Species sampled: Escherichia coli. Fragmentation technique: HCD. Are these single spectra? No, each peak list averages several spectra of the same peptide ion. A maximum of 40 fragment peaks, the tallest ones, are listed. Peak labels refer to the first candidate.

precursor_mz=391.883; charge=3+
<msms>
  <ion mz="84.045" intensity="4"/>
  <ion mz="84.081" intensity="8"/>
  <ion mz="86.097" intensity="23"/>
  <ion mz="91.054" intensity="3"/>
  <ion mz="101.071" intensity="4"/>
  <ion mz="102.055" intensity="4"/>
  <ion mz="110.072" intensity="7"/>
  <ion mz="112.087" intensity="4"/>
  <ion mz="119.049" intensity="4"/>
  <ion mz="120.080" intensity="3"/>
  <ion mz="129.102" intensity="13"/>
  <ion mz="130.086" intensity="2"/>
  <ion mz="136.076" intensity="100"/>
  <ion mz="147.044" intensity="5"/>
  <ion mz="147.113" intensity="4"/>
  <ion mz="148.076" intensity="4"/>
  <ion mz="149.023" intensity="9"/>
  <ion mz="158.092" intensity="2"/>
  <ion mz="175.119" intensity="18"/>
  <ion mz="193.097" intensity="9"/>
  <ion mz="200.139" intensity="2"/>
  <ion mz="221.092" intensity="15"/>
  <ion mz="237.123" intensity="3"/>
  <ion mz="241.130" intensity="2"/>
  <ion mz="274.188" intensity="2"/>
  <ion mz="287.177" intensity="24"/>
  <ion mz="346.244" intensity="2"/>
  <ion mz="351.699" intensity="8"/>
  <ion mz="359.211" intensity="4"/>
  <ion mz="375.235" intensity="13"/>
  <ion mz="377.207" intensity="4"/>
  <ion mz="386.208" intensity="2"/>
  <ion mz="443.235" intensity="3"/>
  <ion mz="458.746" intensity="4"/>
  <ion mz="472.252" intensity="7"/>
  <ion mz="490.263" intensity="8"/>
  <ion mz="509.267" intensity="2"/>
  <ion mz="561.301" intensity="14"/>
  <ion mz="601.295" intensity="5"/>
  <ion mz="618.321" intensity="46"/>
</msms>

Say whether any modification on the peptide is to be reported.
Modifications to report: none.

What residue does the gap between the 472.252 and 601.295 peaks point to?
The peaks are 129.043 apart, matching glutamate (E) with residue mass 129.043.

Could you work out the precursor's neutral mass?
Neutral mass = 3 × (m/z − 1.00728) = 1172.627 Da.

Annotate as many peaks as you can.
175.119: y1, 287.177: y4^2, 351.699: y5^2, 458.746: y7^2, 472.252: b4, 601.295: b5, 158.092: y1-NH3, 443.235: y3-NH3, 241.130: b2-NH3, 386.208: p-NH3^3, 84.045: Imm-E-H2O, 86.097: Imm-L/I, 102.055: Imm-E, 112.087: Imm-R-NH3

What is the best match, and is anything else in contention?
TRVDELRER
Match probability: 99%
Alternative assignments: -